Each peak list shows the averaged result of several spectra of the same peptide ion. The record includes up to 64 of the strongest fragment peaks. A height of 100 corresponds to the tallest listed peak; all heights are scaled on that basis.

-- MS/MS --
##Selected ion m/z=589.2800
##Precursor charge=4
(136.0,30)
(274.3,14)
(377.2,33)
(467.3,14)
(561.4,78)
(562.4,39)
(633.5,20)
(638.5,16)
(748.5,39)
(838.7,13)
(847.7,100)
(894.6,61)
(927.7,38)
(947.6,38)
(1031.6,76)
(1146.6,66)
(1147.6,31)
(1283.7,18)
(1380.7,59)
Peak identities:
377.2,y3
561.4,y5
562.4,y5 isotope
633.5,y10-H2O++
748.5,b8
838.7,y14-H2O++
847.7,y14++
894.6,y7
927.7,y15++
1031.6,y8
1146.6,y9
1147.6,y9 isotope
1283.7,y10
1380.7,y11
Hits:
- SLGGEGC(+57.02)SLLPHDHFWIASDR, probability 0.99
Formula: C103H152N30O32S
Calculated monoisotopic mass: 2353.0910 Da
Explained intensity: 86%
Residues whose order the peaks leave open: S1-G6, F15-W16, I17-A18, S19-R21

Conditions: Material from Zea mays was analysed. How were the ions fragmented? By HCD. Fragment m/z values are accurate only to about 0.5.